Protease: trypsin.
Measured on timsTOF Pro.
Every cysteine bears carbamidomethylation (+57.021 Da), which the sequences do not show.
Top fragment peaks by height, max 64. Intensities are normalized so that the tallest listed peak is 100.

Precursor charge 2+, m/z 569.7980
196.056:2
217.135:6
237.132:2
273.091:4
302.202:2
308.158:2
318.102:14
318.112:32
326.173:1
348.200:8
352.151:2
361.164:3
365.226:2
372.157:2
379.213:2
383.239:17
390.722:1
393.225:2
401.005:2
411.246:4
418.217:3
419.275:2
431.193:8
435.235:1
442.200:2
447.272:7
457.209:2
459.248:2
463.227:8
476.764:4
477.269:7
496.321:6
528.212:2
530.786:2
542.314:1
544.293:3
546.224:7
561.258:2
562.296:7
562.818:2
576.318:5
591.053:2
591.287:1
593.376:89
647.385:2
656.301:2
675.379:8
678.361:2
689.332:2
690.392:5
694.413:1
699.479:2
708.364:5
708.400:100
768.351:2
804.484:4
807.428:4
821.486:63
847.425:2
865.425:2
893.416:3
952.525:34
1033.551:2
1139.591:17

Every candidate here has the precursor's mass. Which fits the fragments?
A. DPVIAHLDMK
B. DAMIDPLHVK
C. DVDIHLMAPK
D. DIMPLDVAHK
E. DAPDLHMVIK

Option: B; peptide: DAMIDPLHVK.

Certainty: firm
Peak identities: 237.132 internal-HV | 318.112 b3 | 348.200 internal-PLH | 365.226 y3-H2O | 383.239 y3 | 411.246 y7 2+ | 431.193 b4 | 447.272 internal-PLHV | 457.209 internal-MIDP | 463.227 internal-DPLH | 476.764 y8 2+ | 496.321 y4 | 528.212 b5-H2O | 546.224 b5 | 593.376 y5 | 690.392 y6-H2O | 708.400 y6 | 821.486 y7 | 865.425 a8 | 893.416 b8 | 952.525 y8